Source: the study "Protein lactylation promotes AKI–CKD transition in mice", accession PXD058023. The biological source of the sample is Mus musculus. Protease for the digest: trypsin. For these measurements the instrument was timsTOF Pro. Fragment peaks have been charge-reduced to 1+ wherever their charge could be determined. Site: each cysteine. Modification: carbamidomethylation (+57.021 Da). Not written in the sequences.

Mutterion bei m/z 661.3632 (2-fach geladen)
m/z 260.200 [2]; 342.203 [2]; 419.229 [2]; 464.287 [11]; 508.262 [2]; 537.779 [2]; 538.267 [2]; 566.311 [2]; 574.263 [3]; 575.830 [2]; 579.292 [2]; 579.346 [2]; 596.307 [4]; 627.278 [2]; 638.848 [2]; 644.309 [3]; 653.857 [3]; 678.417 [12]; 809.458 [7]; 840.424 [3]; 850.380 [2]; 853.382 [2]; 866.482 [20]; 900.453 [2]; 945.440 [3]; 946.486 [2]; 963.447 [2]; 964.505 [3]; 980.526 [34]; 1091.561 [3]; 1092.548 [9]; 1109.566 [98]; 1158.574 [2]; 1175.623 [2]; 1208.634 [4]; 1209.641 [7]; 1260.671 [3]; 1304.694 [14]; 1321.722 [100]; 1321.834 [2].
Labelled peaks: y2 +IK at 260.200 | y4 +GF at 464.287 | y5 +K(+86.04) at 678.417 | y6 +M at 809.458 | y7 +G at 866.482 | y8 +N at 980.526 | y9 +E at 1109.566 | y10 +V at 1208.634 | b3 +LVE at 342.203 | b6 +NGM at 644.309 | b10 at 1175.623 | y9-H2O at 1091.561 | y9-NH3 at 1092.548 | y10-NH3(2+) at 596.307 | b6-NH3 at 627.278 | b7-H2O at 840.424 | parent at 1321.722 | internal K(+86.04)GF at 419.229
Peptide matches:
- LVENGMK(+86.04)GFIK (fairly confident, 90%)
Mods: hydroxyisobutyrylation on K7 | Chemical formula: C60H100N14O17S | Calculated mass: 1320.7112 Da | Precursor mass error: +0.5 ppm | Explained intensity: 83% | Bond coverage: 9 of 10 | Protein: Long-chain specific acyl-CoA dehydrogenase, mitochondrial (Acadl, P51174) | Location: 234-244